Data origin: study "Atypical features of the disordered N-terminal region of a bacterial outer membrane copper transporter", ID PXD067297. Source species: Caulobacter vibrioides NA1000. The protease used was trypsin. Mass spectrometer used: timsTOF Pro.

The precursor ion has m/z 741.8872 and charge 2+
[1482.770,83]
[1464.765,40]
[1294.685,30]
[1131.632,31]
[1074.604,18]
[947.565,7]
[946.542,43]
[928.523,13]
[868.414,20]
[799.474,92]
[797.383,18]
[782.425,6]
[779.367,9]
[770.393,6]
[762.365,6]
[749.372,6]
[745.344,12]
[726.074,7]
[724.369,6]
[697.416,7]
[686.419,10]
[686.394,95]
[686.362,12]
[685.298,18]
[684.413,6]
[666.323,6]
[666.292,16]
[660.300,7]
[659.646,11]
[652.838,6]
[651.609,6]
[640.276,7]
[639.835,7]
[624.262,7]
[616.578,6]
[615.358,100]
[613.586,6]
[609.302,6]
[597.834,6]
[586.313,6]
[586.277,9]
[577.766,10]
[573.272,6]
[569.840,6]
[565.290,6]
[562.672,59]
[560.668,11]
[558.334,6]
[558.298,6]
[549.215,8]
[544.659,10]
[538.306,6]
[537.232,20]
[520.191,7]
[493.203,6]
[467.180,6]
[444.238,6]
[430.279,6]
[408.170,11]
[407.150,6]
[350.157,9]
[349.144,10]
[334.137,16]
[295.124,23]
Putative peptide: TSYGQFLAGQAALR (confidence 0.99)
PTMs: none | Theoretical neutral mass: 1481.7627 Da | Mass error: -1.9 ppm | Protein: Tetratricopeptide repeat family protein (CCNA_01396, A0A0H3C996) | Protein positions: 43-56 | Precursor neutral mass: 1481.760 Da | Stretches of unproven order: T1-S2, A11-R14
Matched peaks: 430.279 = y4; 558.334 = y5; 615.358 = y6; 686.394 = y7; 799.474 = y8; 946.542 = y9; 1074.604 = y10; 1131.632 = y11; 1294.685 = y12; 537.232 = b5; 797.383 = b7; 868.414 = b8; 334.137 = b3-18; 666.292 = b6-18; 779.367 = b7-18; 1482.770 = precursor